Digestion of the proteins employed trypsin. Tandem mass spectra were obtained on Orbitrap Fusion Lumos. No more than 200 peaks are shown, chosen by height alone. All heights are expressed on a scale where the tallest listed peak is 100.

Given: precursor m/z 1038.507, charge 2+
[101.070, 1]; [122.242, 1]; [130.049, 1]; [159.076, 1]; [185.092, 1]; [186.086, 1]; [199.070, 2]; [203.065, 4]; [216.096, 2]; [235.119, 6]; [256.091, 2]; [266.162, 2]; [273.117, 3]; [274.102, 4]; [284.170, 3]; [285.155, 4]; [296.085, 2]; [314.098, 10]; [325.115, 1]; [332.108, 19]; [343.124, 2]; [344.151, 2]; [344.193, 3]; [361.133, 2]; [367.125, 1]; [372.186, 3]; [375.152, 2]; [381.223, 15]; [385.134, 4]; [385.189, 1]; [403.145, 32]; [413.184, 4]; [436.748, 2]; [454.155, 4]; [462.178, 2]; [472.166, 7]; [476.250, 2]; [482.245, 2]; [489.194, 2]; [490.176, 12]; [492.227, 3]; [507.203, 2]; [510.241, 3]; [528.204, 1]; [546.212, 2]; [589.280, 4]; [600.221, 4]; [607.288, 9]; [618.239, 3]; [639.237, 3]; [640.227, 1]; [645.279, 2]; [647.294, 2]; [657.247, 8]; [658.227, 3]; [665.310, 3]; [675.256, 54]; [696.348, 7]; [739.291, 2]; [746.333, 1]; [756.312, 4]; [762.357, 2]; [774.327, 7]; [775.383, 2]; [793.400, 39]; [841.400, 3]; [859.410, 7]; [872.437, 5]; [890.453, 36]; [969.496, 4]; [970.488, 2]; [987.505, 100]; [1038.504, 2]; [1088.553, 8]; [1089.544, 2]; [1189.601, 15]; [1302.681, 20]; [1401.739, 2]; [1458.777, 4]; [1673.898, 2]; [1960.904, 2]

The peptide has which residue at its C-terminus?
Lysine (K)

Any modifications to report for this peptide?
Yes. Reportable: acetylation on the N-terminus.

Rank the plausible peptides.
(ac)-SSDASQGVITTPPPPSMPHK (confident)

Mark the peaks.
* 987.51 = y9
* 675.26 = b7
* 793.40 = y7
* 890.45 = y8
* 403.15 = b4
* 1302.68 = y12
* 332.11 = b3
* 381.22 = y3
* 1189.60 = y11
* 490.18 = b5
* 314.10 = b3-H2O
* 607.29 = internal-PPPPSM
* 1088.55 = y10
* 657.25 = b7-H2O
* 774.33 = b8
* 696.35 = y6
* 472.17 = b5-H2O
* 235.12 = internal-PH
* 872.44 = y8-H2O
* 969.50 = y9-H2O
* 600.22 = b6-H2O
* 274.10 = internal-SDA
* 285.16 = internal-QGV
* 203.07 = internal-SD
* 1458.78 = y14
* 385.13 = b4-H2O
* 413.18 = internal-PPSM
* 756.31 = b8-H2O
* 273.12 = internal-SQG
* 618.24 = b6
* 284.17 = y2
* 658.23 = b7-NH3
* 372.19 = internal-SQGV
* 476.25 = internal-PPPPS
* 970.49 = y9-NH3
* 647.29 = internal-PPSMPH
* 216.10 = internal-SQ
* 1038.50 = precursor++
* 775.38 = y7-H2O
* 199.07 = b2-H2O
* 375.15 = a4
* 266.16 = y2-H2O
* 256.09 = internal-SDA-H2O
* 361.13 = internal-SDAS
* 746.33 = a8
* 185.09 = internal-PS
* 159.08 = internal-AS
* 186.09 = internal-QG
* 130.05 = b1
* 101.07 = Q immonium

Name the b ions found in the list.
b1, b3, b4, b5, b6, b7 and b8.

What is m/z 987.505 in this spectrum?
The ion y9 accounts for m/z 987.505: the last 9 residues (PPPPSMPHK), charge 1+.

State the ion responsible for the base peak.
That peak, m/z 987.505, is y9: the last 9 residues (PPPPSMPHK), charge 1+.